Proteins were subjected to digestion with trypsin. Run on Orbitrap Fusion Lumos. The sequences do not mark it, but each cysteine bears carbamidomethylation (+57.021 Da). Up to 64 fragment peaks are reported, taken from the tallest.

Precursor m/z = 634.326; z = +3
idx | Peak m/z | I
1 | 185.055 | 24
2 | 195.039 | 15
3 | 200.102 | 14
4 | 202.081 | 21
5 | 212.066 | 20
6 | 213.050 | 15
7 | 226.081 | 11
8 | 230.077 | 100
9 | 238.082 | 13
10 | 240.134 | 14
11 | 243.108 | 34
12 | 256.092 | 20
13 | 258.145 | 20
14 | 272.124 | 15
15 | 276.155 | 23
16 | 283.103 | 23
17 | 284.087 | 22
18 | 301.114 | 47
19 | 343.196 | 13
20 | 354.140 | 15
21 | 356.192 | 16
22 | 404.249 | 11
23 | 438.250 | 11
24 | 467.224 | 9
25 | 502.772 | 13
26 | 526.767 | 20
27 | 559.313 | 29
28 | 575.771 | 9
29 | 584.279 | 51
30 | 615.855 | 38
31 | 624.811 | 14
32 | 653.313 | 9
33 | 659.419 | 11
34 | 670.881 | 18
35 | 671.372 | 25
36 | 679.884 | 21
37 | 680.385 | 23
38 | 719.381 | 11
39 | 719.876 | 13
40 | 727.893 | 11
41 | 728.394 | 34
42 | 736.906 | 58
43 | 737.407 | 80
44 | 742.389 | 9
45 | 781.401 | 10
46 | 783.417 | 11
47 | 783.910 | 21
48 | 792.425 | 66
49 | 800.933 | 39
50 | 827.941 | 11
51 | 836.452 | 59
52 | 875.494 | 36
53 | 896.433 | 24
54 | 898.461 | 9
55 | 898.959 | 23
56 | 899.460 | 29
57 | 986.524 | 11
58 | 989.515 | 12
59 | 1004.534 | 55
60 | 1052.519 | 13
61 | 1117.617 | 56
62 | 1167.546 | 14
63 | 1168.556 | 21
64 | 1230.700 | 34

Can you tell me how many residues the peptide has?
16 residues in total.

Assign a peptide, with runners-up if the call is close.
DNAQNQLLESERVKEK [very high]

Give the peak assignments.
b2 = 230.077; y12^2 13C = 737.407; y13-17^2 = 792.425; y14^2 = 836.452; y12^2 = 736.906; y9 = 1117.617; y8 = 1004.534; b3 = 301.114; y13^2 = 800.933; y10^2 = 615.855; y7 = 875.494; y12-17^2 = 728.394; y10 = 1230.700; int QN = 243.108; y9^2 = 559.313; y11-17^2 = 671.372; b3-18 = 283.103; y11^2 13C = 680.385; y2 = 276.155; b3-17 = 284.087; y11^2 = 679.884; a2 = 202.081; b2-18 = 212.066; y2-18 = 258.145; y11-18^2 = 670.881; int NQL = 356.192; b2-17 = 213.050; int AQ = 200.102; y8^2 = 502.772; y14-17^2 = 827.941; y5 = 659.419; y7^2 = 438.250; y3 = 404.249; y12-18^2 = 727.893; y8-18 = 986.524

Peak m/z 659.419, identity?
It is y5 at m/z 659.419: the last 5 residues (RVKEK), charge 1+.

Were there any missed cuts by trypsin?
Yes, 2: after R12 and K14.

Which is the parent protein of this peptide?
GldN (gldN, A5FIT1), residues 303 to 318.